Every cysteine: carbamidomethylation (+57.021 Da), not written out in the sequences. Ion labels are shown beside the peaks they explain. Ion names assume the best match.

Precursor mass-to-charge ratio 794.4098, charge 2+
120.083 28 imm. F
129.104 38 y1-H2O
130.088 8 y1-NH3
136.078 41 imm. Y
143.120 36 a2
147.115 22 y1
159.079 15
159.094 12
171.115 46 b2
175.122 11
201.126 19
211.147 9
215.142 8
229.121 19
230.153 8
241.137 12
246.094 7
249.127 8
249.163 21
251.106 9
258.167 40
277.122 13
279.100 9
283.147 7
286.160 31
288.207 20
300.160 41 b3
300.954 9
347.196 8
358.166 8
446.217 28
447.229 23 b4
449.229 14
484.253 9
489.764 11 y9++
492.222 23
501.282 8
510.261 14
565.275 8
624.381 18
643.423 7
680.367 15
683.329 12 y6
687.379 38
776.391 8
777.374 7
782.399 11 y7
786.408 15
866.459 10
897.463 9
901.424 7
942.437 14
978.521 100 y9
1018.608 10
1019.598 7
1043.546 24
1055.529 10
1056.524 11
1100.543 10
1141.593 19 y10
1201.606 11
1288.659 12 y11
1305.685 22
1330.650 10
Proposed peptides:
1. AVEFYPVVCGTAFK | 99%
Mods: only the fixed ones; Elemental formula: C75H110N16O20S; Monoisotopic mass: 1586.7803 Da; Precursor error: +15.6 ppm; Share of listed intensity explained: 40%; Cleavages seen: 7 of 13; Protein: Elongation factor G (fusA, A0A1D2JVD7); Protein's organism: Brochothrix thermosphacta; Neutral mass: 1586.805 Da; Cleavage: one end was not made by the enzyme; Residues whose order the peaks leave open: A1-V2, P6-V7, C9-F13

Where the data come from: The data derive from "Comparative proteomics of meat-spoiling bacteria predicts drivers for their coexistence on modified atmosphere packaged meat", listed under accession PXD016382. Conditions of this sample: material: bacterial cells; medium: meat simulation medium; time: exponential growth phase. Protease: trypsin. Acquisition: HCD on Q Exactive HF-X.